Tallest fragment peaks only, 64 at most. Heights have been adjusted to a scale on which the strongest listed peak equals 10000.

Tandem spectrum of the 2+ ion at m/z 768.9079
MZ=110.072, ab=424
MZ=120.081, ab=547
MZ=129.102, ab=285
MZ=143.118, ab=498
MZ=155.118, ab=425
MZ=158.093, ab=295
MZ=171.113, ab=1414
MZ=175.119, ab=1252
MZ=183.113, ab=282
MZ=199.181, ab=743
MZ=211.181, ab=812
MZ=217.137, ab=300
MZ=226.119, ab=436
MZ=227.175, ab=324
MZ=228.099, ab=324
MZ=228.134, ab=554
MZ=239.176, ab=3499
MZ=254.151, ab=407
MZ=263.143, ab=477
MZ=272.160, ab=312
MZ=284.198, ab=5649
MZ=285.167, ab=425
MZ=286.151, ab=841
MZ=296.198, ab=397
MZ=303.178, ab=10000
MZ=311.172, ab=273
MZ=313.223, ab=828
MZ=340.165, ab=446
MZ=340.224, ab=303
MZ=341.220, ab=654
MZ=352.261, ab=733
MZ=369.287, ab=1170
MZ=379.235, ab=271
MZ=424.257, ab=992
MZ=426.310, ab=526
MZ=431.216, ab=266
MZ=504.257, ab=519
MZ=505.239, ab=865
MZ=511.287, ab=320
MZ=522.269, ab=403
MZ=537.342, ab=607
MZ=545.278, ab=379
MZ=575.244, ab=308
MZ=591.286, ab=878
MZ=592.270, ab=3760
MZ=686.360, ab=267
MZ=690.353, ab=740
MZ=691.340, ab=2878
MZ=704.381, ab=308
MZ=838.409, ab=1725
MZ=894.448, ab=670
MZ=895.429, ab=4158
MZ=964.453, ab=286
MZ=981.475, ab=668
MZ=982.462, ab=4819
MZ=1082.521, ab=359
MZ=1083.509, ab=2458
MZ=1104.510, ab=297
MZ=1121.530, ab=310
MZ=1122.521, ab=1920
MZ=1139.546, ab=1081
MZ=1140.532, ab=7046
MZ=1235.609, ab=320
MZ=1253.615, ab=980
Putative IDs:
1) LGLLGTSGFVSSN[Deamidated]QR [99%]
Modifications: deamidation on N13
Molecular formula: C66H109N19O23
Theoretical neutral mass: 1535.7944 Da
Precursor mass error: +4.5 ppm
Matched intensity: 72%
Protein match: Protein Smaug homolog 1 (SAMD4A, Q9UPU9)
Residues: 611-625
Organism: Homo sapiens
Precursor neutral mass: 1535.801 Da
Residues whose order the peaks leave open: L1-G2, S12-N13
Fragment ions: y(1) 175.12, y(2) 303.18, y(4) 505.24, y(5) 592.27, y(6) 691.34, y(7) 838.41, y(8) 895.43, y(9) 982.46, y(10) 1083.51, y(11) 1140.53, y(12) 1253.62, b(2) 171.11, b(3) 284.20, y(1)-NH3 158.09, y(2)-H2O 285.17, y(2)-NH3 286.15, y(5)-NH3 575.24, y(9)-H2O 964.45, y(11)-H2O 1122.52, y(12)-H2O 1235.61, b(6)-H2O 537.34, a(2) 143.12, int LL-CO 199.18, int LL 227.18, int LGT-H2O 254.15, int LGT 272.16, int GLLG 341.22, imm(F) 120.08

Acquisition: Taxonomy: Homo sapiens. Enzyme used for proteolysis: trypsin. Fragmentation was carried out by HCD.